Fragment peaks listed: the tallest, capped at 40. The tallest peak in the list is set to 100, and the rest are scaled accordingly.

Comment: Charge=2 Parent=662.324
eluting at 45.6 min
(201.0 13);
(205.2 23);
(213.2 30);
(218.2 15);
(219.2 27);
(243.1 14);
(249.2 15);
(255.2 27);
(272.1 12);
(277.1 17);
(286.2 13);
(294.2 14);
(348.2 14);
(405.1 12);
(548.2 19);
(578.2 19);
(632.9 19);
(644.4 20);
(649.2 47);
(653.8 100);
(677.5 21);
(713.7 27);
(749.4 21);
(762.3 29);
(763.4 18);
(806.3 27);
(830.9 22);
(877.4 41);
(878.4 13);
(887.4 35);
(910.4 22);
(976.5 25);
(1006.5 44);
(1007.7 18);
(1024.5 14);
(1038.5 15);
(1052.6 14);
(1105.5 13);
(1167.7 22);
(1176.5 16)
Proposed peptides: {"FGLEDITNMQR": 0.99}
Modifications: none
Theoretical neutral mass: 1322.6289 Da
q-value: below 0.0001
From protein: Teichoic acid glycerol-phosphate primase (tagB, P27621)
Protein positions: 134-144
Species: Bacillus subtilis
Precursor neutral mass: 1322.633 Da
Explained peaks: {"b2": 205.2, "y4": 548.2, "y5": 649.2, "y6": 762.3, "y6 iso1": 763.4, "y7": 877.4, "y7 iso1": 878.4, "y8": 1006.5, "y10": 1176.5}

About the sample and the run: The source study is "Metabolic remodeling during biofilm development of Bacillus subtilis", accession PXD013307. Derived from Bacillus subtilis subsp. subtilis NCIB 3610 = ATCC 6051 = DSM 10. Conditions of this sample: strain: NCIB 3610; material: pellicle biofilm cells; time: 32 h. Digested with trypsin. Fragmentation method: HCD. Low-resolution MS/MS; allow 0.5 m/z on fragment masses.